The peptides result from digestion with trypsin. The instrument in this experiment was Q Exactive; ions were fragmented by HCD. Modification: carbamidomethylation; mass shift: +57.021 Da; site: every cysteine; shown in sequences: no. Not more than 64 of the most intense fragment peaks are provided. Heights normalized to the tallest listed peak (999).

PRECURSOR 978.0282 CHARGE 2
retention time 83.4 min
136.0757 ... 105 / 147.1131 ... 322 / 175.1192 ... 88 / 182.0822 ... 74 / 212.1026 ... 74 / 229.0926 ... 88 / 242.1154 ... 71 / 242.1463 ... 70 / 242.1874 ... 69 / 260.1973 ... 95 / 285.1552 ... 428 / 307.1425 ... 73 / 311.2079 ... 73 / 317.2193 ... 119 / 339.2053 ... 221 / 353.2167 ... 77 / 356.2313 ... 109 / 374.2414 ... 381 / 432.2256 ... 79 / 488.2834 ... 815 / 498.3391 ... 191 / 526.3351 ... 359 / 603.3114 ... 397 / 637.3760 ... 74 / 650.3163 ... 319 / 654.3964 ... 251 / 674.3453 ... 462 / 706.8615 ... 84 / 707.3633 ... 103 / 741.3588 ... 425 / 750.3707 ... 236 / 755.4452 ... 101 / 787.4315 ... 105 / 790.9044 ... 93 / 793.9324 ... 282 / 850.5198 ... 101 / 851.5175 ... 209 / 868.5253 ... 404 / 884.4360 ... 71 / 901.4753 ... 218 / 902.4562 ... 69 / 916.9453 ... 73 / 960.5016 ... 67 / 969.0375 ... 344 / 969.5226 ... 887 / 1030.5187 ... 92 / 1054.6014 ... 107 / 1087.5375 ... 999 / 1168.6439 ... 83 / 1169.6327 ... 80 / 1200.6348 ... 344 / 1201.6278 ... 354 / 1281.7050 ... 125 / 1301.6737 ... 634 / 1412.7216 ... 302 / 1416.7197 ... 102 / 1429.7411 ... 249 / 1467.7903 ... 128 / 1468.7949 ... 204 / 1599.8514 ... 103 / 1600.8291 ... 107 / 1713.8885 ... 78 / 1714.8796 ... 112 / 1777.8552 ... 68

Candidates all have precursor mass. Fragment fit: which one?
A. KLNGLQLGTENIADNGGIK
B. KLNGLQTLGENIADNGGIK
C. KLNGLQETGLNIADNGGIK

Which one? B, KLNGLQTLGENIADNGGIK. Looking at matched b and y ions, we get 22 for A, 26 for B and 21 for C.

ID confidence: 99%
Assigned peaks: y11+ = 1087.5375; precursor-NH3++ = 969.5226; y5+ = 488.2834; y13+ = 1301.6737; y7+ = 674.3453; int LNG = 285.1552; b8+ = 868.5253; y6+ = 603.3114; y4+ = 374.2414; b5+ = 526.3351; y12+ 13C = 1201.6278; y12+ = 1200.6348; precursor-H2O++ = 969.0375; y1+ = 147.1131; y14-NH3+ = 1412.7216; b6+ = 654.3964; y14+ = 1429.7411; b3-NH3+ = 339.2053; y9+ = 901.4753; b14+ 13C = 1468.7949; a5+ = 498.3391; b14+ = 1467.7903; b12+ = 1281.7050; y3+ = 317.2193; y17+ 13C = 1714.8796; b3+ = 356.2313; b10+ = 1054.6014; y8+ = 787.4315; y16+ = 1599.8514; y14-NH3++ 13C = 707.3633; b7+ = 755.4452; b8-H2O+ = 850.5198; y2+ = 260.1973; y10+ = 1030.5187; int NGG = 229.0926; y14-NH3++ = 706.8615; b11+ = 1168.6439; y17+ = 1713.8885; b6-NH3+ = 637.3760; y9-NH3+ = 884.4360; b2+ = 242.1874